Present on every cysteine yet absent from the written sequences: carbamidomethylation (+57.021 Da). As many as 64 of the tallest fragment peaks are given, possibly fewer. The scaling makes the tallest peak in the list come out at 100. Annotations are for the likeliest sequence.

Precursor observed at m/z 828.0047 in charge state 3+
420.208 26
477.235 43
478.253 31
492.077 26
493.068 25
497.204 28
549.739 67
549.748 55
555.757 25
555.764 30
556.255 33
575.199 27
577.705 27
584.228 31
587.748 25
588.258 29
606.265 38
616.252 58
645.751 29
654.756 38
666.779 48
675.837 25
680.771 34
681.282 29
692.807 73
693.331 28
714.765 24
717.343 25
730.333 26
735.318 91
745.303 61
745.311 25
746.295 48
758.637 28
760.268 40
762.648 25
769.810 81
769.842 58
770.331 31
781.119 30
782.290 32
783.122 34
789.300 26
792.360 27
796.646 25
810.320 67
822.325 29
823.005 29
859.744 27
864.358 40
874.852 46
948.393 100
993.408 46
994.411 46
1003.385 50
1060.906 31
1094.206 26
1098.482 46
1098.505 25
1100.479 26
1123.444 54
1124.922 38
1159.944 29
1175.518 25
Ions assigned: y4 420.208; y5 +G 477.235; y6 +E 606.265; y7 +E 735.318; y8 +E 864.358; y9 +E 993.408; y9²⁺ 497.204; y12²⁺ +GEE 654.756; b7 730.333; b11²⁺ 587.748; b12²⁺ +G 616.252; b13²⁺ +E 680.771; b14²⁺ +E 745.303; b18²⁺ 1003.385; b21²⁺ +GGE 1124.922; y6-H2O 588.258; y12-H2O²⁺ 645.751; b22-NH3²⁺ 1159.944; p-NH3³⁺ 822.325; y9 13C 994.411
Shortlist:
- KAEQGSEEEGEGEEEEEEGGESK, probability 0.99
Formula: C96H148N26O51
Precursor mass error: +5.5 ppm
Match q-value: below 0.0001
Protein match: ATP-binding cassette sub-family F member 1 (ABCF1, Q8NE71)
Precursor neutral mass: 2480.992 Da
Stretches of unproven order: K1-E7, E8-E11, G20-E21, S22-K23

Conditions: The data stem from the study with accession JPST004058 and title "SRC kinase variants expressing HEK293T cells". Taxonomy: Homo sapiens. Sample conditions: strain: HEK293T; material: cell lysate; extract: TiO2 phosphopeptide enrichment; genotype: GFP only (control). Proteins were subjected to digestion with trypsin.